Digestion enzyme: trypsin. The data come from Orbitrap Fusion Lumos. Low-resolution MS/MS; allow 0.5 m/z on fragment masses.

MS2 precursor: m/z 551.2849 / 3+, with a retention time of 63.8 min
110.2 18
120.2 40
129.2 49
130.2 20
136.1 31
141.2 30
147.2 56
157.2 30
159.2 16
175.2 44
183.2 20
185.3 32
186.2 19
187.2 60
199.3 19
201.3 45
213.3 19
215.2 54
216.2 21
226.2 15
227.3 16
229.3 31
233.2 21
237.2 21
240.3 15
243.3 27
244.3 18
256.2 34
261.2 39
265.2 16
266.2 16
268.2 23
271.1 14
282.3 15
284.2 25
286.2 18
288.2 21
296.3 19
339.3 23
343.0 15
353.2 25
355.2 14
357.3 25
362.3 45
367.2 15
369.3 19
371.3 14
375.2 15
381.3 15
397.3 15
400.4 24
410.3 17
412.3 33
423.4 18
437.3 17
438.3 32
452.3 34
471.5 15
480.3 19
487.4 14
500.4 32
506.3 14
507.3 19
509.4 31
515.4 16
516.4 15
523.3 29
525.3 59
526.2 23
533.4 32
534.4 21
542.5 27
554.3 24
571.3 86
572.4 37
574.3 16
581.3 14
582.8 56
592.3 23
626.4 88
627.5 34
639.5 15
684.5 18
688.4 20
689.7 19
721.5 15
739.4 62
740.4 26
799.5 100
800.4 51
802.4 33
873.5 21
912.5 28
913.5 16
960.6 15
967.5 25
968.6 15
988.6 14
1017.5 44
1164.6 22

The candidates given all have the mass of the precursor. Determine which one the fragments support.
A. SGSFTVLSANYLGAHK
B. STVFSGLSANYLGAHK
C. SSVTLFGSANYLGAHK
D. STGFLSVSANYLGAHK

Answer: C
Matches (b and y ions) = 11 for A, 12 for B, 20 for C and 12 for D.

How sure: 99%
Peak identities:
  147.2 y1 +K
  284.2 y2 +H
  355.2 y3 +A
  412.3 y4 +G
  525.3 y5 +L
  688.4 y6 +Y
  802.4 y7 +N
  873.5 y8 +A
  437.3 y8++
  960.6 y9 +S
  1017.5 y10 +G
  509.4 y10++
  1164.6 y11 +F
  582.8 y11++
  639.5 y12++ +L
  739.4 y14++ +VT
  175.2 b2 +SS
  375.2 b4 +VT
  266.2 y2-H2O
  507.3 y5-H2O
  256.2 b3-H2O
  381.3 b8-H2O++
  110.2 imm(H)
  120.2 imm(F)
  136.1 imm(Y)
  526.2 y5 M+1